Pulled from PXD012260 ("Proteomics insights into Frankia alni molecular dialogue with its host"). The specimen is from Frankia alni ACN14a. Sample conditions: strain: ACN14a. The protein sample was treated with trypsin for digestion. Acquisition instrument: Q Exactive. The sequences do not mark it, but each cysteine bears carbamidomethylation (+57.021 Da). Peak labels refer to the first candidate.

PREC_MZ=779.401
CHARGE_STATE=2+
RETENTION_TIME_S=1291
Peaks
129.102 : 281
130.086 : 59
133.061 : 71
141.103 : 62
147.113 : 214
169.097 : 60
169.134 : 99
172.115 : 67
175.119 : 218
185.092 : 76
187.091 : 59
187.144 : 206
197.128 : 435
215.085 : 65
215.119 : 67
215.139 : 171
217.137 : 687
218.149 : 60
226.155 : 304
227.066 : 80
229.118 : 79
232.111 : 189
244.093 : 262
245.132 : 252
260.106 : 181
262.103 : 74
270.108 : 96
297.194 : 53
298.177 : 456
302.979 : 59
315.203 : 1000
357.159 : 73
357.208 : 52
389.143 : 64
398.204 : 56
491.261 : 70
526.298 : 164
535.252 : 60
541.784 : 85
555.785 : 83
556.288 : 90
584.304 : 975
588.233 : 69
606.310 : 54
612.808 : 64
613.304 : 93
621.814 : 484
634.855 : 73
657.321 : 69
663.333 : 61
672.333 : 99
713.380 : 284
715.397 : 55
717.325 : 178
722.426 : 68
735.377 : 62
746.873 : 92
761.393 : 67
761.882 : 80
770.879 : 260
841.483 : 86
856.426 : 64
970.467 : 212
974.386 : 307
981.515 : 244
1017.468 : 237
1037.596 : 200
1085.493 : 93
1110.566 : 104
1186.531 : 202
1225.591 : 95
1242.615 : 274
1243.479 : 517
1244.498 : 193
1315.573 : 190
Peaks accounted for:
ion	m/z
y1	133.061
y2	262.103
y6	717.325
y9	1017.468
y11	1242.615
y11 2+	621.814
y12 2+	672.333
b2	215.139
b7	713.380
b8	841.483
b10	1037.596
y2-H2O	244.093
y11-NH3	1225.591
y11-H2O 2+	612.808
y11-NH3 2+	613.304
y12-H2O 2+	663.333
b2-H2O	197.128
b3-H2O	298.177
a2	187.144
PVC internal	357.159
PKGD internal	398.204
PKGDK internal	526.298
Suggested sequence: LTTPKGDKPVCVEN (0.99)
Mods: only the fixed ones | Formula: C66H112N18O23S | Monoisotopic mass: 1556.7868 Da | Explained intensity: 32% | Bond coverage: 8 of 13 | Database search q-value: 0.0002 | Organism: Frankia alni | Observed mass: 1556.787 Da | Stretches of unproven order: L1-T2, P4-K5, G6-D7, P9-V10, C11-V12
Probably mixed in: MIETDNGSQPGDPAK, 2+, precursor 780.35. Ions: y1 147.113, y2 218.149, b2 245.132, y3 315.203, y6 584.304, y11 1085.493, y12 1186.531, y13 1315.573